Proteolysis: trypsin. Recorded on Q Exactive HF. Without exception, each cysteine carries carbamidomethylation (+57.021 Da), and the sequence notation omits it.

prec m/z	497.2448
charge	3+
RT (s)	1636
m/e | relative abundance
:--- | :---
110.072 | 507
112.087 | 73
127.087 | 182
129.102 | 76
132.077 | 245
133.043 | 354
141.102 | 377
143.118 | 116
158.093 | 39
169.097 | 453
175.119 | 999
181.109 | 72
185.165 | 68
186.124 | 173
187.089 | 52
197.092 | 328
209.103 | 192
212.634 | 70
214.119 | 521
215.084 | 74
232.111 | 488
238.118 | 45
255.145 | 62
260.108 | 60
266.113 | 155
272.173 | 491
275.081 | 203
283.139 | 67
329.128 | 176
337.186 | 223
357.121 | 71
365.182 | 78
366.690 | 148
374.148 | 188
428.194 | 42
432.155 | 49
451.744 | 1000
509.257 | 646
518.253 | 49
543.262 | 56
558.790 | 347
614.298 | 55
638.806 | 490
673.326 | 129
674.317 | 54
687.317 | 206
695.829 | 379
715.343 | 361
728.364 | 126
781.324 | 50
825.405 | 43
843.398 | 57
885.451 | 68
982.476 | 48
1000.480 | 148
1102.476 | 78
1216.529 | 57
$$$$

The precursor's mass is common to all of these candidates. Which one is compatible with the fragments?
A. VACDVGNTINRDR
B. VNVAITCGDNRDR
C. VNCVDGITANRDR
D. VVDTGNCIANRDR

C: VNCVDGITANRDR. Matched ions (b and y): 3 for A, 4 for B, 9 for C and 2 for D.

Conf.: near certain
Labelled peaks:
  451.744 y8++
  175.119 y1
  509.257 y9++
  214.119 b2
  638.806 y11++
  232.111 internal CV-CO
  695.829 y12++
  715.343 y6-NH3
  133.043 imm. C(cam)
  558.790 y10++
  197.092 b2-NH3
  687.317 y12-NH3++
  275.081 internal NC
  374.148 b3
  186.124 a2
  366.690 y6++
  1000.480 y9-NH3
  112.087 imm. R-NH3
  357.121 b3-NH3
  885.451 y8-NH3
  260.108 internal CV
  543.262 y4-NH3
  614.298 y5-NH3
  432.155 internal CVDG
  158.093 y1-NH3